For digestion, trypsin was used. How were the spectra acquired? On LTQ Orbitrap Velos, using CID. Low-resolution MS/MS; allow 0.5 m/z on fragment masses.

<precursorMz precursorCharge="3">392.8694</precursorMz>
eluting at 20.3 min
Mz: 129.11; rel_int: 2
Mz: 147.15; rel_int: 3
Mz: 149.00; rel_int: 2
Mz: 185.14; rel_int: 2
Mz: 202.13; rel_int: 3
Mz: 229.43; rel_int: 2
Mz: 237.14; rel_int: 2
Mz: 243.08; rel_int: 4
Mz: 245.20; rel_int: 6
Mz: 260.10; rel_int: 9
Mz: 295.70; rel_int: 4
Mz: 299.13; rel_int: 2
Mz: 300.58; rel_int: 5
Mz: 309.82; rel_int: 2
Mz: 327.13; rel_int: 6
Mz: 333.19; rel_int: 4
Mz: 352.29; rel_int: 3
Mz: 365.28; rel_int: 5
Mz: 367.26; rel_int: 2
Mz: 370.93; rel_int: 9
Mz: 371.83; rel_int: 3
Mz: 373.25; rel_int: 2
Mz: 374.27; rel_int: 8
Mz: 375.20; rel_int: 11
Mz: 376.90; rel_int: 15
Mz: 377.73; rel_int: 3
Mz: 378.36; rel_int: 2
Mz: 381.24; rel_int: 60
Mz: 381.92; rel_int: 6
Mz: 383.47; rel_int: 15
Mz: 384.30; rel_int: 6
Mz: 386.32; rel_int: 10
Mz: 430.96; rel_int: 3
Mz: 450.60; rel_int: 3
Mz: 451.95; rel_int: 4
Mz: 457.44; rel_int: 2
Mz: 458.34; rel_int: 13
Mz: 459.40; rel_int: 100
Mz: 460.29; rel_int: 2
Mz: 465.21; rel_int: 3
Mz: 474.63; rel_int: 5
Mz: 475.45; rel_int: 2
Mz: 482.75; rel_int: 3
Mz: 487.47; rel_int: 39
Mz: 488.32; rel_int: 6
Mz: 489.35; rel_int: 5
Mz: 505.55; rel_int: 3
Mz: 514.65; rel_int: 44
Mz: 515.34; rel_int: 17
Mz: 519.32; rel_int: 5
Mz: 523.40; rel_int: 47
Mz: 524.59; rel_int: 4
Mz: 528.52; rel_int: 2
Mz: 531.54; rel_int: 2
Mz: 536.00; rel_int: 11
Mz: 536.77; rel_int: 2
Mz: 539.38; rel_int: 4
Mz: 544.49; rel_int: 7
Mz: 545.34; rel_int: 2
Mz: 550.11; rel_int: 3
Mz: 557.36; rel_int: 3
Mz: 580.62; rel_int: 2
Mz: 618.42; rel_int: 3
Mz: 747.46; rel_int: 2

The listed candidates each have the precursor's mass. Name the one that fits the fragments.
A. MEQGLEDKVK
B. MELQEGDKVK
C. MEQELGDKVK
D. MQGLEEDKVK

Best fit: D
The b and y ion matches total 9 for A, 7 for B, 7 for C and 12 for D.

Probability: 99%
Matched peaks: 147.15 (y1) | 260.10 (b2) | 299.13 (b3-H2O) | 459.40 (y8++) | 523.40 (y9++) | 618.42 (y5) | 747.46 (y6)